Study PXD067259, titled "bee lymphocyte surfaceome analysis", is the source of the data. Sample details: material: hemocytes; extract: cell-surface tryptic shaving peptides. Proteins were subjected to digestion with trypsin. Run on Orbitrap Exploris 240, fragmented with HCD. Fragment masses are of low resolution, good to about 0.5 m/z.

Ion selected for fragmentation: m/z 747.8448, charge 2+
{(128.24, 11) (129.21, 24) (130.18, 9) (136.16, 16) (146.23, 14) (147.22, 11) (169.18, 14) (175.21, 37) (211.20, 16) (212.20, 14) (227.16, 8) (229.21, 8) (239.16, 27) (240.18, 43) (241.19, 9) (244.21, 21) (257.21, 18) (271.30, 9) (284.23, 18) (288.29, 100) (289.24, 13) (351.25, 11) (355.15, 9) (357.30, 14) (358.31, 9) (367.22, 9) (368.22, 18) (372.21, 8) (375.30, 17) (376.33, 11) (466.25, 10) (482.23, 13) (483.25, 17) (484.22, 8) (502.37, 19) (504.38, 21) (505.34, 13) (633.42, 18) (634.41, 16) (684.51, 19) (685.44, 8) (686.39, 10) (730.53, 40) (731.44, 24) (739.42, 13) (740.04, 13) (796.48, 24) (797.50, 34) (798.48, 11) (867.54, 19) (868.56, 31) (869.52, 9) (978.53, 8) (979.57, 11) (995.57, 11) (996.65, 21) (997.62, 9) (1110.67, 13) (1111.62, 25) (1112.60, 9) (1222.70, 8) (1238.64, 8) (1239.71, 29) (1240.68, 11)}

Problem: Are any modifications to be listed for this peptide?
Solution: None to report.

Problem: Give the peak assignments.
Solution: 175.21 -> y1 +R | 288.29 -> y2 +L | 375.30 -> y3 +S | 504.38 -> y4 +E | 633.42 -> y5 +E | 796.48 -> y6 +Y | 867.54 -> y7 +A | 995.57 -> y8 +Q | 1110.67 -> y9 +D | 1238.64 -> y10 +Q | 257.21 -> b2 +QQ | 271.30 -> y2-NH3 | 978.53 -> y8-NH3 | 239.16 -> b2-H2O | 240.18 -> b2-NH3 | 367.22 -> b3-H2O | 368.22 -> b3-NH3 | 482.23 -> b4-H2O | 483.25 -> b4-NH3 | 229.21 -> a2 | 357.30 -> a3 or y3-H2O | 136.16 -> immonium Y

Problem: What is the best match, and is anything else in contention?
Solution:
1) QQQDQAYEESLR - 0.99

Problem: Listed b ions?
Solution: b2.

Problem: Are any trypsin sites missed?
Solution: None were missed.

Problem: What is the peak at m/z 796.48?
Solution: m/z 796.48: y6, the last 6 residues (YEESLR), charge 1+.